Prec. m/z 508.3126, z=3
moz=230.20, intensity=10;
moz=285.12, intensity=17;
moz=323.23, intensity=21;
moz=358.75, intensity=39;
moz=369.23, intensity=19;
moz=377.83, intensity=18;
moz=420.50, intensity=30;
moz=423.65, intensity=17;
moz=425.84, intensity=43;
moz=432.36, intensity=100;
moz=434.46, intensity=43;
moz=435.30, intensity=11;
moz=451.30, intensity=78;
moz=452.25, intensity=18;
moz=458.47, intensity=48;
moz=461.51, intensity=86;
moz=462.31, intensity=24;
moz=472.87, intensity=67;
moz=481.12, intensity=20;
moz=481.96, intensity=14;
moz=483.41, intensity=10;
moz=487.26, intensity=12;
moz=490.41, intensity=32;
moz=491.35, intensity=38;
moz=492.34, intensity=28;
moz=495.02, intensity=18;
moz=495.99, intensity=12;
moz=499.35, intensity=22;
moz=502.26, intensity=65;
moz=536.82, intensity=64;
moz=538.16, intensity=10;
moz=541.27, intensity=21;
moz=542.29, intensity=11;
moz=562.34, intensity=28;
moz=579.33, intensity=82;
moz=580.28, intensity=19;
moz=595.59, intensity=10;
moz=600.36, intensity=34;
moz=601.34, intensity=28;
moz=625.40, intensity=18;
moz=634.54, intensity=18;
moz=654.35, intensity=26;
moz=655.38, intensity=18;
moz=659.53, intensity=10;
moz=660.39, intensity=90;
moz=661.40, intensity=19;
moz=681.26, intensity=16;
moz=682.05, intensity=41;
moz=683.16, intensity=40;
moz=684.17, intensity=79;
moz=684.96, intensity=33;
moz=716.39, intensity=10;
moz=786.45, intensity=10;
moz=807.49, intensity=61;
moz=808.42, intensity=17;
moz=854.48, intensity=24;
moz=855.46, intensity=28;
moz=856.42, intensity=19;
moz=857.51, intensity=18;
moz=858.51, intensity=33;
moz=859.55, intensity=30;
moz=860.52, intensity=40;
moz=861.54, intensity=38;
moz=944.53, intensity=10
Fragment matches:
432.36 y4++
660.39 b3
579.33 y2
451.30 y1
472.87 b5++
502.26 precursor-H2O+++
536.82 b6++
807.49 b4
562.34 y2-NH3
661.40 b3 iso1
580.28 y2 iso1
452.25 y1 iso1
808.42 b4 iso1
716.39 y3
944.53 b5
ID: (tmtpro)-ILEFHQK(tmtpro) - high, 85%; else anything else - very low, 15%
Mods: a TMTpro tag on the N-terminus and a TMTpro tag on K7
Calculated mass: 1521.9164 Da
Share of listed intensity explained: 36%
Protein: FERM, ARHGEF and pleckstrin domain-containing protein 2 (FARP2, O94887)
Order not fixed by the main ion series: I1-E3

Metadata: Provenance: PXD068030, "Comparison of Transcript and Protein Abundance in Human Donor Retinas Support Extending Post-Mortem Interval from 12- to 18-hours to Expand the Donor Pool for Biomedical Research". Organism of origin: Homo sapiens. Digestion protease: trypsin. Run on Orbitrap Eclipse, fragmented with CID. MS2 resolution: low (0.5 m/z tolerance).